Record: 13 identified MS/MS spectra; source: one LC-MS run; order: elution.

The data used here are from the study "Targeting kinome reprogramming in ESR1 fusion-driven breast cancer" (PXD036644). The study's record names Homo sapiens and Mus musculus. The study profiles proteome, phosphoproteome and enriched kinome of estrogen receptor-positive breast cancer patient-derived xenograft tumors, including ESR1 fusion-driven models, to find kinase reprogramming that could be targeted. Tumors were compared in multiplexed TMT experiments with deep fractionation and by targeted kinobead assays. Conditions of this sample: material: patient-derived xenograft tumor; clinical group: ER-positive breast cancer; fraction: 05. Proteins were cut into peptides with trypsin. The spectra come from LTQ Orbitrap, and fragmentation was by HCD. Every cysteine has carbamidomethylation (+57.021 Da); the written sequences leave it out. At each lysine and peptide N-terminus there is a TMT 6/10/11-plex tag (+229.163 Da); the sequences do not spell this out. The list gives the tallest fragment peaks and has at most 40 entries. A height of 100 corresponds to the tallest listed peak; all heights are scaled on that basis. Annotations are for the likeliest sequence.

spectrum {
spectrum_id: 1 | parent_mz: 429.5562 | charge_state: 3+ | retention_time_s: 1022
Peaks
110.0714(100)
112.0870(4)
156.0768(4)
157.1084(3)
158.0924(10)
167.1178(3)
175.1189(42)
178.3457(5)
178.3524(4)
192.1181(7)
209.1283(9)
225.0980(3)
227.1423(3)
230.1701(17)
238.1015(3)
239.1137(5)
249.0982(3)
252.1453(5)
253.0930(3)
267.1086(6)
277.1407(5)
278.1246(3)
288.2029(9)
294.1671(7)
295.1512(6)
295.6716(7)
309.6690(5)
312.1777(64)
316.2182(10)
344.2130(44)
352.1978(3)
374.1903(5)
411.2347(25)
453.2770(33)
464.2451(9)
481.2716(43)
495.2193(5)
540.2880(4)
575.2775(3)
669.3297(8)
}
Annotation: 175.1189 [y1 +R], 312.1777 [y2 +H], 540.2880 [y4 +LD], 669.3297 [y5 +E], 344.2130 [b1 +N], 481.2716 [b2 +H], 309.6690 [b3^2 +H], 374.1903 [b4^2 +E], 157.1084 [y1-H2O], 158.0924 [y1-NH3], 294.1671 [y2-H2O], 295.1512 [y2-NH3], 464.2451 [b2-NH3], 316.2182 [a1], 453.2770 [a2], 225.0980 [int. DH-CO], 239.1137 [int. HE-CO], 249.0982 [int. HE-H2O], 253.0930 [int. DH], 267.1086 [int. HE], 495.2193 [int. HELD], 110.0714 [imm H], 112.0870 [imm R-NH3], 230.1701 [intact tag]
Top candidate: NHHELDHR
Est. probability: 0.99
Alternatives: none in contention
Bonds covered: 6 of 7
Stretches of unproven order: L5-D6

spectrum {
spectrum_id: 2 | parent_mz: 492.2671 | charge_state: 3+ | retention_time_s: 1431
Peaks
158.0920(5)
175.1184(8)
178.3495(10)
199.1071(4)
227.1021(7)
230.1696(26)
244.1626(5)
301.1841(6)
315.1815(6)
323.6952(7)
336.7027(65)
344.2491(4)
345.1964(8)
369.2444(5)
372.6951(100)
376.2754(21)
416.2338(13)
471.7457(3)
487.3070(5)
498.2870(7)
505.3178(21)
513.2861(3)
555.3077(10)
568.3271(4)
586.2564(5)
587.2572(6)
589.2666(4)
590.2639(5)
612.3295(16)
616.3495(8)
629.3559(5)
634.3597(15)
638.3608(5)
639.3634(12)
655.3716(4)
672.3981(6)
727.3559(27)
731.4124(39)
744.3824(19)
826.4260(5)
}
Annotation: 376.2754 [y1 +K], 505.3178 [y2 +E], 634.3597 [y3 +E], 731.4124 [y4 +P], 629.3559 [b4], 315.1815 [b4^2], 744.3824 [b5 +D], 372.6951 [b5^2], 487.3070 [y2-H2O], 616.3495 [y3-H2O], 498.2870 [b2-NH3], 555.3077 [b3-NH3], 612.3295 [b4-NH3], 727.3559 [b5-NH3], 199.1071 [int. PE-CO], 227.1021 [int. PE], 230.1696 [intact tag]
Top candidate: REGGDPEEK
Est. probability: 0.99
Alternatives: none in contention
Bonds covered: 5 of 8
Stretches of unproven order: R1-G4

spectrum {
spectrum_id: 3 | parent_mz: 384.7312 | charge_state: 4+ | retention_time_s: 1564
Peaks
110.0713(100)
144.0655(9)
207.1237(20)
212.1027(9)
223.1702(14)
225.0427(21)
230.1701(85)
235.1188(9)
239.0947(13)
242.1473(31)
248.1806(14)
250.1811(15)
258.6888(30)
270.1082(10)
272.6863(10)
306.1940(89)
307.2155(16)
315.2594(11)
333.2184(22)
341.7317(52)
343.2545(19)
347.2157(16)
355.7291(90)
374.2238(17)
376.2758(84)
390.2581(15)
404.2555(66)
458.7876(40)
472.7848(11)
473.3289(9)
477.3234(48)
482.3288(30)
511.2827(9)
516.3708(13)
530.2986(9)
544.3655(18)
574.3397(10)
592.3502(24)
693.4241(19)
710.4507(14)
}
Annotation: 376.2758 [y1 +K], 477.3234 [y2 +T], 592.3502 [y3 +D], 343.2545 [b1 +I], 250.1811 [b2^2 +R], 710.4507 [b4 +PN], 355.7291 [b4^2], 404.2555 [b5^2 +P], 472.7848 [b6^2 +H], 530.2986 [b7^2 +D], 574.3397 [y3-H2O], 482.3288 [b2-NH3], 693.4241 [b4-NH3], 347.2157 [b4-NH3^2], 315.2594 [a1], 207.1237 [int. PH-CO], 212.1027 [int. PN], 235.1188 [int. PH], 110.0713 [imm H], 230.1701 [intact tag]
Top candidate: IRPNPHDTK
Est. probability: 0.99
Alternatives: none in contention
Bonds covered: 7 of 8
Stretches of unproven order: P3-N4

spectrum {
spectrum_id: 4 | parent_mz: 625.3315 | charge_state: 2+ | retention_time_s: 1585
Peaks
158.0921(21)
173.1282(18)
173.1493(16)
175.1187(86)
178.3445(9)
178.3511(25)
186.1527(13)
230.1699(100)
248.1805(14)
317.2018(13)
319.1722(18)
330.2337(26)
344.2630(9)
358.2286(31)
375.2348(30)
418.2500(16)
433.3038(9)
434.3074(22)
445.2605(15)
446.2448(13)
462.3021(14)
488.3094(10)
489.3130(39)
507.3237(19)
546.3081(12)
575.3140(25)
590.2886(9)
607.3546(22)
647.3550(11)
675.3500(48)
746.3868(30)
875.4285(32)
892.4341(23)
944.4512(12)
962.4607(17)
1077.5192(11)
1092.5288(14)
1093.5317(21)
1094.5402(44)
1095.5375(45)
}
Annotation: 175.1187 [y1 +R], 375.2348 [y3 +SI], 575.3140 [y5 +AE], 892.4341 [y8 +STE], 358.2286 [b1 +Q], 445.2605 [b2 +S], 546.3081 [b3 +T], 675.3500 [b4 +E], 746.3868 [b5 +A], 875.4285 [b6 +E], 962.4607 [b7 +S], 158.0921 [y1-NH3], 944.4512 [b7-H2O], 330.2337 [a1], 647.3550 [a4], 230.1699 [intact tag]
Top candidate: QSTEAESIR
Est. probability: 0.99
Alternatives: none in contention
Bonds covered: 8 of 8
Stretches of unproven order: none

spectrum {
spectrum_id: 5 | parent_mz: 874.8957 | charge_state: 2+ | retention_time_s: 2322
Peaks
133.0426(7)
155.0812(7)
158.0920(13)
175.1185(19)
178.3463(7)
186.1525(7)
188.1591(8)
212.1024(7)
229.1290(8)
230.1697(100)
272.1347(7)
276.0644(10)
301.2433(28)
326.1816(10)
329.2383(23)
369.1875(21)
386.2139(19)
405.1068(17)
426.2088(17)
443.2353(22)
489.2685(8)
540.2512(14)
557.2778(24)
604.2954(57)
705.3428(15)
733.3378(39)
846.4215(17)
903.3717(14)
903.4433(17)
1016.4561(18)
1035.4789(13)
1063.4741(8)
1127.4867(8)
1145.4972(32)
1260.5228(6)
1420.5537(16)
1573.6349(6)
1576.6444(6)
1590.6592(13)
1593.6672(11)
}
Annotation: 175.1185 [y1 +R], 386.2139 [y4 +PGG], 443.2353 [y5 +G], 557.2778 [y6 +N], 903.3717 [y9 +GCE], 1016.4561 [y10 +L], 1145.4972 [y11 +E], 1260.5228 [y12 +D], 1420.5537 [y13 +C], 329.2383 [b1 +V], 489.2685 [b2 +C], 604.2954 [b3 +D], 733.3378 [b4 +E], 846.4215 [b5 +L], 903.4433 [b6 +G], 1063.4741 [b7 +C], 158.0920 [y1-NH3], 272.1347 [y3-NH3], 369.1875 [y4-NH3], 426.2088 [y5-NH3], 540.2512 [y6-NH3], 1127.4867 [y11-H2O], 301.2433 [a1], 705.3428 [a4], 1035.4789 [a7], 155.0812 [int. GP], 212.1024 [int. GPG], 276.0644 [int. CD], 405.1068 [int. CDE], 133.0426 [imm C(cam)], 230.1697 [intact tag]
Top candidate: VCDELGCENGPGGR
Est. probability: 0.99
Alternatives: none in contention
Bonds covered: 11 of 13
Stretches of unproven order: P11-G13

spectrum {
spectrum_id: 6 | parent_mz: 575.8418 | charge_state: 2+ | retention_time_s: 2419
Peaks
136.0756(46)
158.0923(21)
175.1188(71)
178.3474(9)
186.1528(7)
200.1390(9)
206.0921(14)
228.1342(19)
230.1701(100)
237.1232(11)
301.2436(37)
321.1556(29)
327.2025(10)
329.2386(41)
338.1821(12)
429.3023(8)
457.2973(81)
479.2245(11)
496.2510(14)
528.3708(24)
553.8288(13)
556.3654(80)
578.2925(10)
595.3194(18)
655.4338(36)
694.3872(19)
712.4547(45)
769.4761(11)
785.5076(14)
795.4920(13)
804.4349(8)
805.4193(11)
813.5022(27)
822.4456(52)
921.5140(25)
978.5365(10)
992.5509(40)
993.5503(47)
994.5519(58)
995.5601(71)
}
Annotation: 175.1188 [y1 +R], 338.1821 [y2 +Y], 496.2510 [y4 +GT], 595.3194 [y5 +V], 694.3872 [y6 +V], 822.4456 [y7 +Q], 329.2386 [b1 +V], 457.2973 [b2 +Q], 556.3654 [b3 +V], 655.4338 [b4 +V], 712.4547 [b5 +G], 813.5022 [b6 +T], 158.0923 [y1-NH3], 321.1556 [y2-NH3], 479.2245 [y4-NH3], 578.2925 [y5-NH3], 804.4349 [y7-H2O], 805.4193 [y7-NH3], 795.4920 [b6-H2O], 301.2436 [a1], 429.3023 [a2], 528.3708 [a3], 785.5076 [a6], 200.1390 [int. QV-CO], 228.1342 [int. QV], 327.2025 [int. QVV], 136.0756 [imm Y], 230.1701 [intact tag]
Top candidate: VQVVGTYR
Est. probability: 0.99
Alternatives: none in contention
Bonds covered: 7 of 7
Stretches of unproven order: none

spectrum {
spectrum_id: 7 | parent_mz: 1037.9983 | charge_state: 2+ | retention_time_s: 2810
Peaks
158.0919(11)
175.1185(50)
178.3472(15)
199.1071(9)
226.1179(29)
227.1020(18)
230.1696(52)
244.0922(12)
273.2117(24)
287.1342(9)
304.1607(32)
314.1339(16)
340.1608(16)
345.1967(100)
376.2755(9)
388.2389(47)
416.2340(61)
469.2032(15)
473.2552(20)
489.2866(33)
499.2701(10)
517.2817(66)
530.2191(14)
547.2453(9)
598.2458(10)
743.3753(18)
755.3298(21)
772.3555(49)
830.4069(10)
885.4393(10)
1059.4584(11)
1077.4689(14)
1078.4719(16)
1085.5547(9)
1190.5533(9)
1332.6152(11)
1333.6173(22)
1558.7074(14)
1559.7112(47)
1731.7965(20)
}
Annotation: 175.1185 [y1 +R], 304.1607 [y2 +E], 547.2453 [y4 +NE], 772.3555 [y6 +PQ], 885.4393 [y7 +L], 1085.5547 [y9 +SL], 1332.6152 [y11 +SC], 1558.7074 [y13 +PE], 345.1967 [b1 +D], 416.2340 [b2 +A], 517.2817 [b3 +T], 743.3753 [b5 +PE], 830.4069 [b6 +S], 1077.4689 [b8 +CS], 1190.5533 [b9 +L], 158.0919 [y1-NH3], 287.1342 [y2-NH3], 530.2191 [y4-NH3], 755.3298 [y6-NH3], 499.2701 [b3-H2O], 1059.4584 [b8-H2O], 388.2389 [a2], 489.2866 [a3], 199.1071 [int. TP], 226.1179 [int. PQ], 227.1020 [int. PE], 244.0922 [int. NE], 314.1339 [int. PES], 340.1608 [int. PQN], 469.2032 [int. PQNE], 598.2458 [int. PQNEE], 230.1696 [intact tag], 1078.4719 [b8 iso1]
Top candidate: DATPESCSLLPQNEER
Est. probability: 0.99
Alternatives: none in contention
Bonds covered: 12 of 15
Stretches of unproven order: P4-E5, P11-Q12, N13-E14

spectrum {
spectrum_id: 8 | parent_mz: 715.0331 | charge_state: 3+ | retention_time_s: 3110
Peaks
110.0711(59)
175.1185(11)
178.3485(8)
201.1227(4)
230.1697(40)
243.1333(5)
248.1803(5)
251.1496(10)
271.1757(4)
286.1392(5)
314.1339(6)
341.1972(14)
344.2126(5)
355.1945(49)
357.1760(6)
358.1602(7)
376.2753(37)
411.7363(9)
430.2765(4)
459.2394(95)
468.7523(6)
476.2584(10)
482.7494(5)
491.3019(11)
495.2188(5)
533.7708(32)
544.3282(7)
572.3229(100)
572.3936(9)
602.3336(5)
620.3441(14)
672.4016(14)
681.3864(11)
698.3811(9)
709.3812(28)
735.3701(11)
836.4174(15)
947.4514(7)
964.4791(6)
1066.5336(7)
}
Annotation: 376.2753 [y1 +K], 491.3019 [y2 +D], 620.3441 [y3 +E], 735.3701 [y4 +D], 836.4174 [y5 +T], 964.4791 [y6 +Q], 344.2126 [b1 +N], 459.2394 [b2 +D], 572.3229 [b3 +L], 709.3812 [b4 +H], 355.1945 [b4^2], 411.7363 [b5^2 +L], 476.2584 [b6^2 +E], 1066.5336 [b7 +D], 533.7708 [b7^2], 602.3336 [y3-H2O], 947.4514 [y6-NH3], 544.3282 [a3], 681.3864 [a4], 243.1333 [int. LE], 251.1496 [int. LH], 357.1760 [int. DIQ], 358.1602 [int. LED], 495.2188 [int. HLED], 110.0711 [imm H], 230.1697 [intact tag]
Top candidate: NDLHLEDIQTDEDK
Est. probability: 0.99
Alternatives: none in contention
Bonds covered: 13 of 13
Stretches of unproven order: none

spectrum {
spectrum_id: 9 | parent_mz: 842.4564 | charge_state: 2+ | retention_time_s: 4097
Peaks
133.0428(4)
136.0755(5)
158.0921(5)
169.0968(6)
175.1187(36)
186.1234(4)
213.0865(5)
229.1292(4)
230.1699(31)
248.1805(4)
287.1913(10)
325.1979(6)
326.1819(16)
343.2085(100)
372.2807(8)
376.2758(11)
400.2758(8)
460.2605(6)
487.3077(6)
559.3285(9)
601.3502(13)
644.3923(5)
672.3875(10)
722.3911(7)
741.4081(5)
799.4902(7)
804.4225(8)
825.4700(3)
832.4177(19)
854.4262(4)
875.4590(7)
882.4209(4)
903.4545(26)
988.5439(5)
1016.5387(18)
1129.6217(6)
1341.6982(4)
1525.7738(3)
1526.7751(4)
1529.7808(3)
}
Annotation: 175.1187 [y1 +R], 343.2085 [y3 +PA], 287.1913 [b1 +G], 400.2758 [b2 +L], 487.3077 [b3 +S], 601.3502 [b4 +N], 672.3875 [b5 +A], 832.4177 [b6 +C], 903.4545 [b7 +A], 1016.5387 [b8 +L], 1129.6217 [b9 +L], 1341.6982 [b11 +PD], 158.0921 [y1-NH3], 229.1292 [y2-NH3], 325.1979 [y3-H2O], 326.1819 [y3-NH3], 372.2807 [a2], 644.3923 [a5], 804.4225 [a6], 875.4590 [a7], 988.5439 [a8], 169.0968 [int. PA], 213.0865 [int. PD], 133.0428 [imm C(cam)], 230.1699 [intact tag]
Top candidate: GLSNACALLPDPAR
Est. probability: 0.99
Alternatives: none in contention
Bonds covered: 11 of 13
Stretches of unproven order: P10-D11, P12-A13

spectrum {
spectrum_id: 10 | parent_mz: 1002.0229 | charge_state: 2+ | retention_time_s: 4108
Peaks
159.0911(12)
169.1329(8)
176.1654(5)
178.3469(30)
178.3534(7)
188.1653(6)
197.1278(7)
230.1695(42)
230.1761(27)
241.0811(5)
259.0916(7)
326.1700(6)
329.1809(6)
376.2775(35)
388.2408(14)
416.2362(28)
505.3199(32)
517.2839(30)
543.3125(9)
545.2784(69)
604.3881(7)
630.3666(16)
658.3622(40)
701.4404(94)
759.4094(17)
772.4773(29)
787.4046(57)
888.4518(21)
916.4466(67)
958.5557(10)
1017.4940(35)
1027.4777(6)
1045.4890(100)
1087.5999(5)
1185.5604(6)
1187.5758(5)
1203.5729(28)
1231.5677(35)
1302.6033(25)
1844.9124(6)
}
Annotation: 376.2775 [y1 +K], 505.3199 [y2 +E], 604.3881 [y3 +V], 701.4404 [y4 +P], 772.4773 [y5 +A], 958.5557 [y6 +W], 1087.5999 [y7 +E], 416.2362 [b2 +GE], 545.2784 [b3 +E], 658.3622 [b4 +L], 787.4046 [b5 +E], 916.4466 [b6 +E], 1045.4890 [b7 +E], 1231.5677 [b8 +W], 1302.6033 [b9 +A], 1027.4777 [b7-H2O], 388.2408 [a2], 517.2839 [a3], 630.3666 [a4], 759.4094 [a5], 888.4518 [a6], 1017.4940 [a7], 1203.5729 [a8], 169.1329 [int. PV-CO], 197.1278 [int. PV], 241.0811 [int. EE-H2O], 259.0916 [int. EE], 326.1700 [int. PVE], 159.0911 [imm W], 230.1695 [intact tag]
Top candidate: GEELEEEWAPVEK
Est. probability: 0.99
Alternatives: none in contention
Bonds covered: 11 of 12
Stretches of unproven order: G1-E2

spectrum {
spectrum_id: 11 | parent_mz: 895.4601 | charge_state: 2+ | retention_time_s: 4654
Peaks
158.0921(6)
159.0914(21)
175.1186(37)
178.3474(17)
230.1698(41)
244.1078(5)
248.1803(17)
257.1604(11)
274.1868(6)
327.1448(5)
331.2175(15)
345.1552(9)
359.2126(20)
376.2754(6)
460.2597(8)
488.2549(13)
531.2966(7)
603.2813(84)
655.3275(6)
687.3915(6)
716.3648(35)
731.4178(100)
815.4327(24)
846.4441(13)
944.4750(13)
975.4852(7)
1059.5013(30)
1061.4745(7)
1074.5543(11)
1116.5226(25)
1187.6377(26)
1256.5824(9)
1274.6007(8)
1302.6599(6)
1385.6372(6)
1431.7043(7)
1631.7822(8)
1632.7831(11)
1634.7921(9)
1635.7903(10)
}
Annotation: 175.1186 [y1 +R], 274.1868 [y2 +V], 731.4178 [y6], 846.4441 [y7 +D], 975.4852 [y8 +E], 1074.5543 [y9 +V], 1187.6377 [y10 +I], 1302.6599 [y11 +D], 1431.7043 [y12 +E], 359.2126 [b1 +E], 488.2549 [b2 +E], 603.2813 [b3 +D], 716.3648 [b4 +I], 815.4327 [b5 +V], 944.4750 [b6 +E], 1059.5013 [b7 +D], 1116.5226 [b8 +G], 158.0921 [y1-NH3], 257.1604 [y2-NH3], 1385.6372 [b10-H2O], 331.2175 [a1], 460.2597 [a2], 244.1078 [int. GW], 327.1448 [int. GWT-H2O], 345.1552 [int. GWT], 159.0914 [imm W], 230.1698 [intact tag]
Top candidate: EEDIVEDGWTIVR
Est. probability: 0.99
Alternatives: none in contention
Bonds covered: 10 of 12
Stretches of unproven order: W9-I11

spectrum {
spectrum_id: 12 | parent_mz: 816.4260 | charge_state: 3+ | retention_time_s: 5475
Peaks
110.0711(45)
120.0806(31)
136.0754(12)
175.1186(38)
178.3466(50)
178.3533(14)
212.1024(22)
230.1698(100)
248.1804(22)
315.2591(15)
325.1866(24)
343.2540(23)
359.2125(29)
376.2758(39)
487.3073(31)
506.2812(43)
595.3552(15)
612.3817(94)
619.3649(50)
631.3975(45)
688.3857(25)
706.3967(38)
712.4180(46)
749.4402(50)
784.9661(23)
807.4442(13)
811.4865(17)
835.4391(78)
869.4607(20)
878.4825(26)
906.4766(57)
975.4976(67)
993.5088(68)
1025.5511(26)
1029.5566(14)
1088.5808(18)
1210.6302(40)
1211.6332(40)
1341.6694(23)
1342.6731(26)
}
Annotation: 175.1186 [y1 +R], 612.3817 [y5], 749.4402 [y6 +H], 878.4825 [y7 +E], 1025.5511 [y8 +F], 1210.6302 [y10 +GQ], 1341.6694 [y11 +M], 359.2125 [b1 +E], 506.2812 [b2 +F], 619.3649 [b3 +L], 706.3967 [b4 +S], 835.4391 [b5 +E], 906.4766 [b6 +A], 993.5088 [b7 +S], 595.3552 [y5-NH3], 688.3857 [b4-H2O], 975.4976 [b7-H2O], 1088.5808 [b8-H2O], 807.4442 [a5], 212.1024 [int. PN], 325.1866 [int. PNI], 110.0711 [imm H], 120.0806 [imm F], 230.1698 [intact tag], 1211.6332 [y10 iso1], 1342.6731 [y11 iso1]
Top candidate: EFLSEASIMGQFEHPNIIR
Est. probability: 0.99
Alternatives: none in contention
Bonds covered: 14 of 18
Stretches of unproven order: G10-Q11, P15-I18

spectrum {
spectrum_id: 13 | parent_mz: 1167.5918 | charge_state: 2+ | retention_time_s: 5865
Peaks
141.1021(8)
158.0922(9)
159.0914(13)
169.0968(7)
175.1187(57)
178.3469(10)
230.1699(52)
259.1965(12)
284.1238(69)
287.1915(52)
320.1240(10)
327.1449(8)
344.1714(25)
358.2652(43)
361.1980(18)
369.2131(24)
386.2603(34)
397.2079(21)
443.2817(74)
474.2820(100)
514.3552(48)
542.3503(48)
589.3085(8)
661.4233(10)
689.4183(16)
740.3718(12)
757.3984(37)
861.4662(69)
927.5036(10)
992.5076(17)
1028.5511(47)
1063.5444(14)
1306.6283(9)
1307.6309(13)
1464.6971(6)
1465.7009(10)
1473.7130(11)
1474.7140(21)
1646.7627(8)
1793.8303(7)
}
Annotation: 175.1187 [y1 +R], 361.1980 [y2 +W], 474.2820 [y3 +I], 589.3085 [y4 +D], 757.3984 [y6 +PA], 927.5036 [y8 +GI], 1028.5511 [y9 +T], 1473.7130 [y13], 287.1915 [b1 +G], 386.2603 [b2 +V], 443.2817 [b3 +G], 542.3503 [b4 +V], 689.4183 [b5 +F], 861.4662 [b7 +GD], 992.5076 [b8 +M], 1063.5444 [b9 +A], 1306.6283 [b11 +QD], 1464.6971 [b13 +TG], 158.0922 [y1-NH3], 344.1714 [y2-NH3], 740.3718 [y6-NH3], 259.1965 [a1], 358.2652 [a2], 514.3552 [a4], 661.4233 [a5], 141.1021 [int. PA-CO], 169.0968 [int. PA], 284.1238 [int. PAD], 320.1240 [int. FGD], 369.2131 [int. TGIP], 397.2079 [int. IPAD], 159.0914 [imm W], 230.1699 [intact tag], 1307.6309 [b11 iso1], 1465.7009 [b13 iso1]
Top candidate: GVGVFGDMAQDTGIPADIWR
Est. probability: 0.99
Alternatives: none in contention
Bonds covered: 16 of 19
Stretches of unproven order: G6-D7, Q10-D11, P15-A16